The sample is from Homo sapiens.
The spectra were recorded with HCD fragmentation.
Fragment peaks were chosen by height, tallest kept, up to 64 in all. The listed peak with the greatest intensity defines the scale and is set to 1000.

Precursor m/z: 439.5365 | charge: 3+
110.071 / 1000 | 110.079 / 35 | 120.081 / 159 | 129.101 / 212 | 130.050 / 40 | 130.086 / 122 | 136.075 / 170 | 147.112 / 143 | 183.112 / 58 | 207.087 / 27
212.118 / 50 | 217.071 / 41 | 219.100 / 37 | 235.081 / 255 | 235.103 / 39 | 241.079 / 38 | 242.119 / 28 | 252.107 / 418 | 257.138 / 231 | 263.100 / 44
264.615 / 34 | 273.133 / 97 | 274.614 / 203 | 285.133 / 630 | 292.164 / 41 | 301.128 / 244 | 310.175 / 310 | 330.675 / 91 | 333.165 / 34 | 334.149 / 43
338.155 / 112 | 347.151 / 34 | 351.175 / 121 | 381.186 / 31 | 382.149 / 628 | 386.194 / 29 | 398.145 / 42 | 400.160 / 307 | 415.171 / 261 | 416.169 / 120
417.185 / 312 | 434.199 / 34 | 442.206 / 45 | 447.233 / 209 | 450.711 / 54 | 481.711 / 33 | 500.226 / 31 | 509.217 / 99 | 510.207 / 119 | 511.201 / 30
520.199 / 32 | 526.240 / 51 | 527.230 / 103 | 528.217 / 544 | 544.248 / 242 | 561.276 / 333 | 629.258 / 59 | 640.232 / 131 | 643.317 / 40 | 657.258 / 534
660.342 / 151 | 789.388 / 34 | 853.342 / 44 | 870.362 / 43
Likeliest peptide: HFDQEVNHYK
Reliability: 0.99
Calculated mass: 1315.5945 Da
Precursor mass error: -5.2 ppm
Bond coverage: 8 of 9
Protein: Ethanolamine-phosphate cytidylyltransferase (PCYT2, Q99447)
Protein positions: 250-259
Measured neutral mass: 1315.588 Da
Stretches of unproven order: H1-F2
Interpreted peaks: 110.071 [immonium H], 285.133 [b2], 382.149 [b3-H2O], 528.217 [b4], 657.258 [b5], 252.107 [NH internal], 561.276 [y4], 310.175 [y2], 400.160 [b3], 415.171 [NHY internal], 301.128 [HY internal], 544.248 [y4-NH3], 257.138 [a2], 129.101 [y1-H2O], 447.233 [y3], 136.075 [immonium Y], 120.081 [immonium F], 660.342 [y5], 147.112 [y1], 640.232 [b5-NH3], 130.086 [y1-NH3], 351.175 [VNH internal], 510.207 [b4-H2O], 273.133 [HY-CO internal], 330.675 [y5++], 450.711 [y7-NH3++], 853.342 [b7-NH3], 263.100 [FD internal], 870.362 [b7], 292.164 [y2-H2O], 643.317 [y5-NH3], 264.615 [b4++], 789.388 [y6], 520.199 [FDQE internal], 500.226 [a4], 386.194 [y6-H2O++]